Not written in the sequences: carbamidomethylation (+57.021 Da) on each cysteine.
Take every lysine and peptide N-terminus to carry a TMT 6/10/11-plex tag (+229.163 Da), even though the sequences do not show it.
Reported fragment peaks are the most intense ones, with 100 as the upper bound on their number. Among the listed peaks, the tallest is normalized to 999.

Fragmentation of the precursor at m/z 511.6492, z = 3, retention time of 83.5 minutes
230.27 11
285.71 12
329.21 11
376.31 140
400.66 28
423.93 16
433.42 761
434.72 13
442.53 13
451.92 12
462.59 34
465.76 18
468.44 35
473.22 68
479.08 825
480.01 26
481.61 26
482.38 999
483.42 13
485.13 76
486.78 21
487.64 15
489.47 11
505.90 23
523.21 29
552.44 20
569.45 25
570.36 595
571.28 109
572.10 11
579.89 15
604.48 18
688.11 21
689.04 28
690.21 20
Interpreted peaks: 570.36 [y3 +PPK], 482.38 [b6^2+], 433.42 [b6-H3PO4^2+], 376.31 [y1 or y4^2+], 479.08 [p-H3PO4^3+], 505.90 [p-H2O^3+], 571.28 [y3 13C]
Top hit: VAIIRT(+79.97)PPK (98%)
Modifications: phosphorylation on T6
Formula: C62[13C]8H124N15[15N]2O18P
Theoretical neutral mass: 1531.9257 Da
Intensity explained: 84%
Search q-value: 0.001
Protein match: Microtubule-associated protein 2 (Map2, P20357)
Residues: 1645-1653
Precursor neutral mass: 1531.926 Da
Order not shown by the fragments: V1-T6, P7-K9

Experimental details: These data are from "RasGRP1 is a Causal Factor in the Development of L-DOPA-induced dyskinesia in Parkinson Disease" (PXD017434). The sample comes from Mus musculus. Experimental condition: material: striatum; treatment: L-DOPA; extract: phosphopeptide enrichment (Fe-NTA). Proteins were digested with trypsin. The fragmentation method was CID, and the measurements were made on Orbitrap Fusion. Fragment tolerance: 0.5 m/z.